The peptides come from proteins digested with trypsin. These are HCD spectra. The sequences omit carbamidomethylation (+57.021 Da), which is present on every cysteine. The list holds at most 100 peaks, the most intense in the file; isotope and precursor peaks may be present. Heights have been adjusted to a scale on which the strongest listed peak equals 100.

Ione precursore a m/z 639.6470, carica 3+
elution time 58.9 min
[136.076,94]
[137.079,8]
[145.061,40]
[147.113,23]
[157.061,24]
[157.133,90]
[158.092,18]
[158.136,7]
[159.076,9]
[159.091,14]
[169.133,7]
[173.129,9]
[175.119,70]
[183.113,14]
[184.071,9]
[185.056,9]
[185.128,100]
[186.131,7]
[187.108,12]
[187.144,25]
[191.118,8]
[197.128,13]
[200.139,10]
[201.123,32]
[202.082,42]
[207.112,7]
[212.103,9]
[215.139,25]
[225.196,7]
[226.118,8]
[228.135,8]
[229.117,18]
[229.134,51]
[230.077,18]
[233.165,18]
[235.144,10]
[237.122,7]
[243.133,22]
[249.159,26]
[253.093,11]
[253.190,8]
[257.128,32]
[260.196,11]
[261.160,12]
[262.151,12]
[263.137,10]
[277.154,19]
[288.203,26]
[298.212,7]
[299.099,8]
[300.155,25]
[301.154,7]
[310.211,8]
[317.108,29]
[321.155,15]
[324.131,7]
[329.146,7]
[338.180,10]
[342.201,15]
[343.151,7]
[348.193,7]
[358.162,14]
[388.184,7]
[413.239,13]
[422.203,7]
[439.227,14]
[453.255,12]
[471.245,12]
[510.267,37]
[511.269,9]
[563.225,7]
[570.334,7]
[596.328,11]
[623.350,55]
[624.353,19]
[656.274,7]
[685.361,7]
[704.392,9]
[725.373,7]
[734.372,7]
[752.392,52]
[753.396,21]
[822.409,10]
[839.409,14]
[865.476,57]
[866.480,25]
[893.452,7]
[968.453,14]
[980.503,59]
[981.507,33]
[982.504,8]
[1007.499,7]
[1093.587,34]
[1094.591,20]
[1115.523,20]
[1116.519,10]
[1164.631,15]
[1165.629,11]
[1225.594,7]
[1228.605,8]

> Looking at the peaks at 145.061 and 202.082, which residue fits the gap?
Gap of 57.021 observed, consistent with residue mass 57.021 for glycine (G).

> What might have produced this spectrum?
1. SGGDVYLAFNAHDYFLK (near certain)

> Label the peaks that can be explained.
136.076 immonium Y
137.079 immonium Y iso1
145.061 b2
147.113 y1
184.071 b3-H2O
202.082 b3
260.196 y2
277.154 y4-NH3²⁺
299.099 b4-H2O
317.108 b4
570.334 y4
685.361 y5
822.409 y6
893.452 y7
1007.499 y8
1225.594 y10
Likely also present: LALDIEIATYR/2 at m/z 639.36, with y1 175.119, b2 185.128, b3 298.212, y2 338.180, b4 413.239, y3 439.227, y4 510.267, y5 623.350, y6 752.392, y7 865.476, y8 980.503, y9 1093.587, y10 1164.631